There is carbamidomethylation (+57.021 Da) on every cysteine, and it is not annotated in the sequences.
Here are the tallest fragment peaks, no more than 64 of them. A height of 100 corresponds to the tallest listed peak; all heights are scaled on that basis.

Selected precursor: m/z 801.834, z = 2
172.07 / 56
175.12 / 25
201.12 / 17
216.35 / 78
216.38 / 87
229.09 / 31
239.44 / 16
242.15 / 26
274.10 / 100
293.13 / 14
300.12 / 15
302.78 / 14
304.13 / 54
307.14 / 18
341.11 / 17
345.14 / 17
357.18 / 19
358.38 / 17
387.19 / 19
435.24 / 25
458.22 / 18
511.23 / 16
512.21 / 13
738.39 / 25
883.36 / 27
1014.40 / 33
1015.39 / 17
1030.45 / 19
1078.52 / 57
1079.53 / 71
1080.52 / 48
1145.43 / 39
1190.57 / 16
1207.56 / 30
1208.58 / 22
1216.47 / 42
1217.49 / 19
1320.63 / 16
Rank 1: TGDIAMMDEQGFCK, near certain
PTMs: only the fixed ones
Elemental formula: C65H103N17O24S3
Calculated mass: 1601.6524 Da
Share of listed intensity explained: 28%
Bond coverage: 7 of 13
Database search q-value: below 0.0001
Taxon: Bos taurus
Observed mass: 1601.653 Da
Peaks accounted for: 274.10 is b3, 307.14 is y2, 357.18 is int. GDIA, 387.19 is b4, 458.22 is b5, 511.23 is y4, 883.36 is y7, 1014.40 is y8, 1145.43 is y9, 1216.47 is y10

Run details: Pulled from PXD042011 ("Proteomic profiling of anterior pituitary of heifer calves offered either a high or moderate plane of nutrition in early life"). Species: Bos taurus. Recorded for this sample: material: anterior pituitary; time: 21 weeks of age. Peptides were produced with trypsin as the protease. The fragmentation method was HCD, and the measurements were made on Q Exactive HF.